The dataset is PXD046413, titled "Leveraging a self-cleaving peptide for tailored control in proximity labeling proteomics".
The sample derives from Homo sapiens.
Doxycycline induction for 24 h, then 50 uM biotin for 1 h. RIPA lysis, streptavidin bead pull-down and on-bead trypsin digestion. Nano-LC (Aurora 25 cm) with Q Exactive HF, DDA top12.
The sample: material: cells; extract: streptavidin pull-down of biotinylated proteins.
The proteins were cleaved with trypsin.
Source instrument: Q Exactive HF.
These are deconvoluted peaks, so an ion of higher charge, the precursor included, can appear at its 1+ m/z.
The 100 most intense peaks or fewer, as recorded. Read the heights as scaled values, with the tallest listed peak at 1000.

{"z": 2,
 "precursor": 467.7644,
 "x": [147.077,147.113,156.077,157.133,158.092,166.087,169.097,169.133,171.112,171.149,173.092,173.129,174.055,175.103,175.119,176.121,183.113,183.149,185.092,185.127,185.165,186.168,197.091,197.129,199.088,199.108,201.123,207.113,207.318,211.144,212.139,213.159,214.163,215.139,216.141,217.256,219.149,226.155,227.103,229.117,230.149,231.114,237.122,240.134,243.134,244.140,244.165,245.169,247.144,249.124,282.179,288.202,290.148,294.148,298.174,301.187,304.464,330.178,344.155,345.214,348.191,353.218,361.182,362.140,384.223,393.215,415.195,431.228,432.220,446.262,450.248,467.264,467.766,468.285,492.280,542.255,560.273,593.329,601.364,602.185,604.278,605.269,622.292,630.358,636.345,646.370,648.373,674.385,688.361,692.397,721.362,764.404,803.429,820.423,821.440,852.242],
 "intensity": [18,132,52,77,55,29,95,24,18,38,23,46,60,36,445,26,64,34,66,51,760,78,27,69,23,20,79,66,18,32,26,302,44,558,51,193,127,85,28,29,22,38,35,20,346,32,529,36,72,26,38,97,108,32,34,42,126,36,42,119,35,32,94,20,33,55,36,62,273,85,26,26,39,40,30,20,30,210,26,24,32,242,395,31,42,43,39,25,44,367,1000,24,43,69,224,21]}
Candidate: LEVFTTPK (prob. 99%)
Modified residues: none
Species: Homo sapiens
Residues whose order the peaks leave open: none
Fragment annotation:
147.113: y1
215.139: a2
216.141: a2 M+1
226.155: y2-H2O
243.134: b2
244.140: b2 M+1
244.165: y2
245.169: y2 M+1
345.214: y3
348.191: int VFT
446.262: y4
467.766: parent²⁺
593.329: y5
674.385: y6-H2O
692.397: y6
803.429: y7-H2O
821.440: y7